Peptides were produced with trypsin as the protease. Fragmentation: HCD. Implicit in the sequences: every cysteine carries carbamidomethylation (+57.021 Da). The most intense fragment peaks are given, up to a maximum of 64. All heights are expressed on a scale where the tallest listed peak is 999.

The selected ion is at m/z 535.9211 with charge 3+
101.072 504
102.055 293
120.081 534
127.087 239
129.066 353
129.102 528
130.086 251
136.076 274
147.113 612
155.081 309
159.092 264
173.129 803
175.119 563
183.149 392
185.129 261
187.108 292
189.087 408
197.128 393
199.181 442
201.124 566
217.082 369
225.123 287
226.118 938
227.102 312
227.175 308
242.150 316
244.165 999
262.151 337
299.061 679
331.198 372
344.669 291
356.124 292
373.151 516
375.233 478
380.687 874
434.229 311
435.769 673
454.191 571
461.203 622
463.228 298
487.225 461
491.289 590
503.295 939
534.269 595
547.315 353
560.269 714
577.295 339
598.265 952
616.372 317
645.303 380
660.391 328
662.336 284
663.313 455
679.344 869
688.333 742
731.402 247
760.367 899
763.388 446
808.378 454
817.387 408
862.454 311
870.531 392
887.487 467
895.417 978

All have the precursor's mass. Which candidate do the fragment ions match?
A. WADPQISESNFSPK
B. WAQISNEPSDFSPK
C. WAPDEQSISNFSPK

The peptide is WADPQISESNFSPK (A).

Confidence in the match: 90%
Annotated peaks: {"y(1) +K": 147.113, "y(2) +P": 244.165, "y(3) +S": 331.198, "y(6) +SNF": 679.344, "y(7) +E": 808.378, "y(8) +S": 895.417, "b(3) +WAD": 373.151, "b(5) +PQ": 598.265, "y(1)-18": 129.102, "y(1)-17": 130.086, "y(10)-17(2+)": 560.269, "immonium Q": 101.072, "immonium E": 102.055, "immonium F": 120.081, "immonium W": 159.092}